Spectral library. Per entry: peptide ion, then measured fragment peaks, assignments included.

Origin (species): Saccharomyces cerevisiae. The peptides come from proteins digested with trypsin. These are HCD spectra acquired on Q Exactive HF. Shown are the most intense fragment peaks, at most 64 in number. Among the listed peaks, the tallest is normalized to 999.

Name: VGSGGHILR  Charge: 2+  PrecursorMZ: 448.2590
796.4431, 999 = y8 | 129.1026, 741 = a2 | 398.7252, 472 = y8^2+ |
739.4207, 452 = y7 | 652.3833, 370 = y6 | 175.1193, 332 = y1 |
370.2148, 331 = y7^2+ | 110.0718, 326 = H immonium | 326.6877, 249 |
157.0973, 189 = b2 | 147.1129, 179 | 389.7194, 178 = y8-H2O^2+ |
597.2980, 171 | 401.2867, 170 = y3 | 130.0867, 160 |
347.6798, 151 | 269.6770, 146 = y4^2+ | 385.2588, 144 |
288.2031, 137 = y2 | 538.3489, 130 = y4 | 595.3703, 127 = y5 |
136.0759, 125 | 694.3497, 116 | 215.1390, 113 |
361.2084, 95 | 515.3027, 84 | 514.2988, 84 |
778.4380, 82 = y8-H2O | 411.2464, 81 | 187.1451, 73 |
651.3566, 73 | 524.3339, 73 | 298.1883, 72 = y5^2+ |
143.1181, 69 | 439.2511, 69 = prec-H2O^2+ | 326.1830, 69 |
267.1098, 66 | 156.0773, 65 | 509.2426, 64 |
779.4260, 63 | 322.1151, 63 | 304.1034, 62 |
738.3881, 59 | 338.6758, 56 | 345.7097, 56 |
614.5958, 55 | 781.4218, 54 | 235.0835, 54 |
157.0611, 52 | 127.0871, 51 | 665.3450, 51 |
145.0614, 50 = GS internal | 382.2003, 50 | 239.1149, 48 = b6-H2O^2+ |
185.1653, 46 | 263.1397, 45 | 438.7744, 45 |
262.1519, 45 | 120.0812, 45 | 155.0819, 44 |
622.3375, 43 | 173.1288, 43 | 112.8845, 43 |
540.2791, 42
Confidence: very strong, 99%

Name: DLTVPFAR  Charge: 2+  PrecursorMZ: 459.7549
490.2777, 999 = y4 | 201.1234, 727 = a2 | 690.3939, 592 = y6 |
312.1552, 349 = b3-H2O | 229.1176, 204 = b2 | 589.3461, 196 = y5 |
129.1024, 138 | 330.1665, 128 = b3 | 215.0846, 125 |
175.1189, 124 = y1 | 473.2511, 123 = y4-NH3 | 136.0758, 121 |
613.3308, 105 | 173.1286, 99 | 383.2291, 89 |
245.6426, 88 = y4^2+ | 215.1391, 64 = LT internal | 234.1451, 63 |
120.0811, 62 = F immonium | 237.1232, 58 | 147.1129, 56 |
183.1126, 54 | 159.0916, 53 | 187.1443, 46 = LT-CO internal |
256.1653, 44 | 245.1287, 44 = PF internal | 217.1341, 43 = PF-CO internal |
155.1180, 39 | 393.2246, 39 = y3 | 245.1883, 38 |
244.1662, 38 | 675.3706, 37 | 347.2296, 36 |
213.1597, 35 | 284.1611, 35 | 130.0866, 34 |
265.1182, 33 | 316.1663, 33 = PFA internal | 185.1654, 32 |
411.2238, 32 = b4-H2O | 197.1288, 30 = VP internal | 230.0771, 30 |
646.3703, 28 | 294.1455, 28 | 110.0719, 26 |
741.4256, 25 | 240.1339, 24 | 239.1528, 24 |
141.1022, 23 | 376.2006, 21 = y3-NH3 | 130.0652, 21 |
472.2691, 20 = y4-H2O | 156.1017, 20 | 243.1320, 19 |
243.0796, 19 | 183.1494, 19 | 430.2460, 18 |
310.2130, 18 | 184.0969, 18 | 329.1483, 17 |
187.1079, 17 | 658.3345, 17 | 186.1237, 17 |
143.1180, 17
Confidence: very strong, 99%

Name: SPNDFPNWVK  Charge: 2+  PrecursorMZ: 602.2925
809.4156, 999 | 643.3575, 817 = y5 | 159.0918, 751 = W immonium |
1090.5911, 695 | 296.1965, 546 | 908.4836, 540 |
1019.4964, 496 = y8 | 120.0812, 474 = F immonium | 129.1026, 463 = y1-H2O |
157.0971, 435 = a2 | 790.4261, 381 = y6 | 147.1130, 365 = y1 |
398.1823, 341 = PNW internal | 136.0758, 324 | 212.1033, 292 |
110.0717, 284 | 298.2127, 283 | 237.1233, 270 |
905.4515, 269 = y7 | 185.0921, 263 = b2 | 708.3690, 263 |
130.0656, 255 | 493.2807, 246 | 185.1648, 245 |
183.1130, 224 | 130.0863, 213 = y1-NH3 | 156.0769, 201 |
607.3246, 182 | 185.1286, 170 | 414.1606, 167 = b4 |
558.7781, 164 = y9^2+ | 327.1297, 164 = PND internal | 201.1235, 161 |
370.2531, 160 | 170.0600, 158 | 216.1173, 146 |
1002.4759, 141 = y8-NH3 | 432.2630, 138 = y3 | 246.1812, 137 = y2 |
429.1728, 131 | 173.1288, 128 | 497.2544, 127 = PNWV internal |
745.3906, 123 | 1182.6594, 118 | 280.1110, 114 |
255.1467, 113 | 230.0766, 111 | 474.1973, 108 = PNDF internal |
369.2500, 107 | 244.1658, 106 | 157.1334, 105 |
346.2086, 104 | 132.0808, 103 | 234.1270, 103 |
812.4034, 100 | 884.9537, 99 | 155.1177, 98 |
258.1592, 97 | 909.4720, 95 | 215.1395, 94 |
308.1063, 94 | 175.1190, 93 | 282.1811, 92 |
329.1817, 91
Confidence: very strong, 99%

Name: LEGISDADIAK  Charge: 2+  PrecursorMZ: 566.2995
215.1391, 999 = a2 | 889.4633, 951 = y9 | 719.3577, 700 = y7 |
243.1340, 559 = b2 | 300.1552, 434 = b3 | 129.1024, 256 = y1-H2O |
517.2984, 252 = y5 | 389.1305, 242 = SDAD internal | 143.1181, 217 = GI-CO internal |
1018.5078, 210 = y10 | 201.1238, 199 = y2-NH3 | 559.2377, 178 |
331.2346, 171 = y3 | 218.1502, 169 = y2 | 147.1126, 149 = y1 |
632.3263, 128 = y6 | 446.2607, 120 = y4 | 120.0811, 117 |
183.1492, 114 | 657.3939, 107 | 385.2449, 105 |
229.1544, 101 | 502.2134, 95 | 187.1446, 94 |
832.4429, 87 = y8 | 258.1452, 82 = GIS internal | 211.1449, 81 |
1000.4976, 79 = y10-H2O | 130.0866, 76 = y1-NH3 | 136.0757, 74 |
197.1289, 70 | 235.1067, 66 | 229.1175, 65 = DI internal |
254.1501, 64 | 187.0712, 62 = EG internal | 672.3186, 61 |
173.1284, 59 | 282.1451, 59 = b3-H2O | 630.2693, 59 |
282.1815, 58 | 110.0717, 56 | 484.2049, 55 |
541.2272, 55 | 316.1870, 54 | 474.2210, 53 |
917.4744, 52 | 848.3983, 52 | 743.3576, 50 |
614.5877, 48 | 171.1128, 47 = GI internal | 644.3246, 47 |
339.2051, 46 | 444.2109, 45 | 885.1074, 44 |
212.7193, 41 | 451.5744, 41 | 707.3355, 41 |
273.1687, 40 | 345.7064, 39 | 573.2492, 38 |
130.9234, 38 | 357.2133, 37 | 145.0605, 37 |
921.4164, 36
Confidence: very strong, 99%

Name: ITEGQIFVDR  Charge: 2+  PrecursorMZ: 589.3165
963.4896, 999 = y8 | 834.4474, 967 = y7 | 1064.5457, 599 = y9 |
173.1285, 541 | 187.1444, 488 = a2 | 536.2831, 477 = y4 |
649.3688, 411 = y5 | 120.0811, 406 = F immonium | 201.1235, 384 |
175.1190, 369 = y1 | 197.1288, 359 = b2-H2O | 200.1398, 350 |
215.1392, 350 = b2 | 129.1026, 322 | 1063.4266, 259 |
785.2693, 249 | 110.0717, 231 | 244.1658, 220 |
136.0759, 217 | 698.2359, 208 | 229.1184, 206 |
231.0965, 180 = TE internal | 142.1227, 179 | 147.1128, 176 |
389.2183, 175 = y3 | 230.1137, 164 | 203.1026, 159 = TE-CO internal |
764.4014, 153 | 949.5422, 153 | 976.4026, 149 |
945.4807, 143 = y8-H2O | 932.3381, 136 | 893.4387, 135 |
143.1180, 132 | 777.4297, 131 = y6 | 407.2280, 120 |
845.3074, 114 | 183.1492, 106 | 155.1179, 105 |
657.2084, 105 | 242.1508, 105 = QI internal | 290.1462, 103 = y2 |
544.2874, 102 | 297.1210, 100 | 326.1704, 97 = b3-H2O |
592.3153, 95 | 641.3768, 95 | 130.0866, 94 |
132.1021, 93 | 607.3173, 93 | 213.0867, 92 = TE-H2O internal |
228.1346, 92 | 329.1870, 91 | 183.1125, 91 |
663.3552, 86 | 169.1333, 86 | 266.1258, 86 |
875.4374, 85 | 1074.5120, 85 | 849.4473, 82 |
1046.4183, 81 | 977.4924, 79 | 468.1877, 79 |
570.1813, 79
Confidence: very strong, 99%

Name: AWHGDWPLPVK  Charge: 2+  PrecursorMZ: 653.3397
120.0811, 999 | 159.0919, 624 = W immonium | 343.2347, 541 = y3 |
524.7833, 425 = y9^2+ | 110.0718, 417 = H immonium | 911.5006, 409 = y8 |
207.1132, 359 | 147.1130, 332 = y1 | 1070.5210, 313 |
407.1754, 296 | 308.1060, 266 | 706.3301, 243 |
129.1025, 224 = y1-H2O | 130.0655, 200 | 926.4663, 195 |
235.1077, 190 | 963.4489, 179 = b8 | 1048.5586, 170 = y9 |
753.3107, 166 = b6 | 739.4530, 160 = y6 | 280.1116, 159 |
395.1819, 158 = b3 | 136.0757, 155 | 1157.5575, 155 |
782.4160, 154 | 130.0864, 140 = y1-NH3 | 237.1360, 130 |
869.4468, 128 | 270.1475, 127 | 197.1291, 125 |
553.3719, 112 = y5 | 169.1341, 109 | 1013.5005, 106 |
162.0915, 106 | 635.3309, 105 | 781.4113, 105 |
187.0868, 105 | 508.3138, 102 | 215.1393, 100 |
274.1201, 97 | 914.4221, 93 | 187.1439, 92 |
925.4694, 88 | 369.2144, 88 | 230.1297, 87 = a2 |
145.0612, 86 | 171.1495, 85 | 678.3320, 85 |
217.1004, 84 | 338.1832, 81 | 132.0811, 80 |
786.3599, 77 | 425.6834, 76 = b7^2+ | 288.1570, 76 |
361.2440, 75 | 1069.5156, 74 | 567.2277, 74 = b5 |
310.1158, 72 = HGD internal | 187.1078, 70 | 173.1280, 69 |
496.1902, 68 | 201.1242, 65 | 183.1495, 63 |
1139.5435, 59
Confidence: very strong, 99%